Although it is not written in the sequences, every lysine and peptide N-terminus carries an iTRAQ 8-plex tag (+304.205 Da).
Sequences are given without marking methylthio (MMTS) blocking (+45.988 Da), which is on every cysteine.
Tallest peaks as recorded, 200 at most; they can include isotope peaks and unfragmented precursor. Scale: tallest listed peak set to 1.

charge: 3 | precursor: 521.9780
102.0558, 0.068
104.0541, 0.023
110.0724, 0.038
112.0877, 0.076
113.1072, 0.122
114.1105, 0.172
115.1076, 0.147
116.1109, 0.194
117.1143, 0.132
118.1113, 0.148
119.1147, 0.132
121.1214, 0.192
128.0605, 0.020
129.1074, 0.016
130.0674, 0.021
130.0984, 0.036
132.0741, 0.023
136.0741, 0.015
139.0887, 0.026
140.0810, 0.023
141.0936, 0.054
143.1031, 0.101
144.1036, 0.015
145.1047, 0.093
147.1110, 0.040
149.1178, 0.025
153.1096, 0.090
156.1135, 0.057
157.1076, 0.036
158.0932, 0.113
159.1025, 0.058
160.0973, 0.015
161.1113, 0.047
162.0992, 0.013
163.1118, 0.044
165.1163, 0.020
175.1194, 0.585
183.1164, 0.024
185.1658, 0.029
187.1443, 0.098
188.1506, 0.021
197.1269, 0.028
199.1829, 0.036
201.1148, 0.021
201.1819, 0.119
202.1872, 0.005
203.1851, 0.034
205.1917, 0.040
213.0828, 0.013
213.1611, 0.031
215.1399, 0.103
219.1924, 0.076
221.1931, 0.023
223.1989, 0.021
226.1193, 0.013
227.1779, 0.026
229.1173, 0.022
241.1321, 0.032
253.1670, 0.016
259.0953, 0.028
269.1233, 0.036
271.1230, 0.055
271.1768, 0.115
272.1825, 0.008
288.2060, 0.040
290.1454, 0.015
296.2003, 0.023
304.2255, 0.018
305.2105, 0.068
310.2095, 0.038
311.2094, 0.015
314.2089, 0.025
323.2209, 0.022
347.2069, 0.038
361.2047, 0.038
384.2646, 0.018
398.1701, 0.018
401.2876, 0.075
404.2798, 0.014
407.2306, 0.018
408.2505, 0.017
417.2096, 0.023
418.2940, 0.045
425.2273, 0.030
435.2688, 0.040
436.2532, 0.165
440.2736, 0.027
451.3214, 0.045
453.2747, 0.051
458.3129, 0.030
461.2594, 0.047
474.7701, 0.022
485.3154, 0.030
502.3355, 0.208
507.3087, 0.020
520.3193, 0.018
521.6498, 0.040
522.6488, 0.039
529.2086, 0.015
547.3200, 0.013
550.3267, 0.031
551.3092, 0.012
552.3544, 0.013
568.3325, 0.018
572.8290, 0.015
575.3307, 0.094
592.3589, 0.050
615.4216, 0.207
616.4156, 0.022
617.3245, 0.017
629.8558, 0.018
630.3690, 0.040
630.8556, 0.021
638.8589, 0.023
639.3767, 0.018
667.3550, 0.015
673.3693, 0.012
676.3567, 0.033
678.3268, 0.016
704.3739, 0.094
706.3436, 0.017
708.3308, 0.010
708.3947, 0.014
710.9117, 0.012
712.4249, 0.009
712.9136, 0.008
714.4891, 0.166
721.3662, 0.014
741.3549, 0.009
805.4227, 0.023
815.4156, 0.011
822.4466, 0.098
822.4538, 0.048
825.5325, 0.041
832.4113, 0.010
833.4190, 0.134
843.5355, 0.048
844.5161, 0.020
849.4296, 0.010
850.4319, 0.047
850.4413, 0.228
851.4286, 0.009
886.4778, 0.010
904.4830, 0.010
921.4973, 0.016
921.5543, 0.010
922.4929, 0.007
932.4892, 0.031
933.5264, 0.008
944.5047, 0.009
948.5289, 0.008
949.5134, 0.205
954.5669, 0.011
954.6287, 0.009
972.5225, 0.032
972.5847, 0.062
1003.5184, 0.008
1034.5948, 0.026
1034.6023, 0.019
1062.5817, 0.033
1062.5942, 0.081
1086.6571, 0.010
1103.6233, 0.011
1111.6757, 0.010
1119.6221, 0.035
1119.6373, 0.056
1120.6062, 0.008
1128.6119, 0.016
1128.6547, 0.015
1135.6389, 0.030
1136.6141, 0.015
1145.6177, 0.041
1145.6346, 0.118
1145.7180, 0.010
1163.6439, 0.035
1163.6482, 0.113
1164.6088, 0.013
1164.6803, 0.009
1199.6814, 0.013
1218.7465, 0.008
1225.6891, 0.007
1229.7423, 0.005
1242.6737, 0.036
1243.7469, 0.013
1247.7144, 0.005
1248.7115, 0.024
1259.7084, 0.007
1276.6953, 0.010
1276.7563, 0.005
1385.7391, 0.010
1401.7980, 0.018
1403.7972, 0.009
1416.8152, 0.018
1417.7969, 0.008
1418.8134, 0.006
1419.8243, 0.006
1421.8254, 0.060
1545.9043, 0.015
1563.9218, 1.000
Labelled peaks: 175.12 y1+; 288.21 y2+; 401.29 y3+; 502.34 y4+; 615.42 y5+; 714.49 y6+; 843.54 y7+; 972.58 y8+; 436.25 b1+; 592.36 b2+; 361.20 b3++; 850.44 b4+; 949.51 b5+; 1062.59 b6+; 1163.64 b7+; 638.86 b8++; 157.11 y1-H2O+; 158.09 y1-NH3+; 271.18 y2-NH3+; 384.26 y3-NH3+; 485.32 y4-NH3+; 825.53 y7-H2O+; 954.57 y8-H2O+; 575.33 b2-NH3+; 704.37 b3-NH3+; 833.42 b4-NH3+; 417.21 b4-NH3++; 932.49 b5-NH3+; 1145.63 b7-H2O+; 1259.71 b8-NH3+; 629.86 b8-H2O++; 822.45 a4+; 1034.60 a6+; 1563.92 parent+; 185.17 internal VI-CO; 187.14 internal IT-CO; 197.13 internal IT-H2O; 199.18 internal LI-CO; 213.16 internal VI; 215.14 internal IT; 227.18 internal LI; 229.12 internal EV; 259.10 internal EE; 296.20 internal VIT-H2O; 314.21 internal VIT; 102.06 imm. E; 104.05 imm. M; 112.09 imm. R-NH3; 113.11 reporter; 114.11 reporter; 115.11 reporter; 116.11 reporter; 117.11 reporter; 118.11 reporter; 119.11 reporter; 121.12 reporter; 272.18 y2-NH3+ isotope
Interpretation: MREEVITLIR [99%]
Mass error: +0.0 ppm
Explained intensity: 63%
Backbone bonds with an ion: 9 of 9
Species: Homo sapiens
Order not shown by the fragments: none

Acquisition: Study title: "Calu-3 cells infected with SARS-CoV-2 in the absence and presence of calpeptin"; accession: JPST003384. The biological source of the sample is Homo sapiens. Experimental condition: strain: Calu-3; material: cells. The digesting enzyme was trypsin. The peptides were measured on TripleTOF 5600.